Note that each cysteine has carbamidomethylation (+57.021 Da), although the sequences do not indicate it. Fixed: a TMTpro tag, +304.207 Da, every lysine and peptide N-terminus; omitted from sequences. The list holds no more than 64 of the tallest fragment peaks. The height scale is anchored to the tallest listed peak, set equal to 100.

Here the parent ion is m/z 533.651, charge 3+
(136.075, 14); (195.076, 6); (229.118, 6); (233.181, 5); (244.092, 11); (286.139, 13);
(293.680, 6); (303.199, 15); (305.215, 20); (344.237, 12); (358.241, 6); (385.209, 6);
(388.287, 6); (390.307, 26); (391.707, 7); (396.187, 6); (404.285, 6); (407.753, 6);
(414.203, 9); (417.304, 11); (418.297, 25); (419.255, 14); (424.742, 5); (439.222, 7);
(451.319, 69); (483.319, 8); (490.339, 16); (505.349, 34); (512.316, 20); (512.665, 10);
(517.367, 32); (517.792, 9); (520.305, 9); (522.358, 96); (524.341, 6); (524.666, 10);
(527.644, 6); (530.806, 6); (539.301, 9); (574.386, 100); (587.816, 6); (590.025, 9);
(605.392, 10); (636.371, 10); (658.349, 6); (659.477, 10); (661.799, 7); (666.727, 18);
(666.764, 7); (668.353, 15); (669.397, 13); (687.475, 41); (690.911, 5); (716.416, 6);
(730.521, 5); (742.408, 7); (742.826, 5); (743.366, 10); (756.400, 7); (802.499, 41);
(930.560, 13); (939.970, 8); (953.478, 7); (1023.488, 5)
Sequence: IVGLDQM[Oxidation]AK
Conf.: 0.99
Modifications: oxidation on M7 | Chemical formula: C58[13C]14H125N13[15N]4O20S | Calculated mass: 1597.9359 Da | Bond coverage: 8 of 8 | Protein match: Myosin-11 (MYH11, P35749) | Position in protein: 625-633 | Organism: Homo sapiens | Observed mass: 1597.931 Da
Fragment annotation: 451.319 -> y1 +K, 522.358 -> y2 +A, 669.397 -> y3 +M[Oxidation], 418.297 -> b1 +I, 517.367 -> b2 +V, 574.386 -> b3 +G, 687.475 -> b4 +L, 802.499 -> b5 +D, 930.560 -> b6 +Q, 605.392 -> y3-CH4SO, 390.307 -> a1, 659.477 -> a4, 512.316 -> precursor-CH4SO³⁺, 527.644 -> precursor-H2O³⁺, 229.118 -> int(LD), 244.092 -> int(DQ), 286.139 -> int(GLD), 385.209 -> int(VGLD), 305.215 -> intact tag

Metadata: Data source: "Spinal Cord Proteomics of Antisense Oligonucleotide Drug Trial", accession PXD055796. This one is from Homo sapiens. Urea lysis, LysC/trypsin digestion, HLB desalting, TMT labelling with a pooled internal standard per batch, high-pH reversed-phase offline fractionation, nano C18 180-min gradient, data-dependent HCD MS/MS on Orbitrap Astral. Recorded for this sample: run type: fraction series; material: spinal cord tissue; extract: high-pH reversed-phase peptide fraction; fraction: 06. Cleaved with trypsin. The measurements used Orbitrap Astral as the mass spectrometer and HCD for fragmentation.